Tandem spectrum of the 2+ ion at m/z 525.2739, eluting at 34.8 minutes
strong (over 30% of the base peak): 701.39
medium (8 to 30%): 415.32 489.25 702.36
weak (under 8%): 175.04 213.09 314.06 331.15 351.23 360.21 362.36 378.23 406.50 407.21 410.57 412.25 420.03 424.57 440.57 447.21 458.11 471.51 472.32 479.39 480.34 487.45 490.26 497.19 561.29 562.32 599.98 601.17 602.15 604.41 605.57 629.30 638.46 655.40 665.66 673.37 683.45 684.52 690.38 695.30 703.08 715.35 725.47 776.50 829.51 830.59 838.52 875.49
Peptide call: GYKPDEGKR
Match confidence: 0.99
Formula: C45H72N14O15
Monoisotopic mass: 1048.5302 Da
Mass error: +2.9 ppm
Intensity explained: 74%
Cleavages seen: 6 of 8
Protein: Prothrombin (F2, P00734)
Species: Homo sapiens
Measured neutral mass: 1048.533 Da
Stretches of unproven order: G1-Y2, G7-K8
Identified fragments:
331.15,b3-18
360.21,y3
415.32,y7(2+)
472.32,y4-17
489.25,y4
490.26,y4 M+1
561.29,b5
604.41,y5
683.45,y6-18
684.52,y6-18 M+1
701.39,y6
702.36,y6 M+1
829.51,y7
830.59,y7 M+1
875.49,b8

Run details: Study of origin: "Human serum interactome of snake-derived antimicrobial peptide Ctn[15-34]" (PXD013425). Species: Homo sapiens. Protease: trypsin. Precursors were fragmented using CID; instrument: LTQ Orbitrap Velos. Low-resolution MS/MS; allow 0.5 m/z on fragment masses.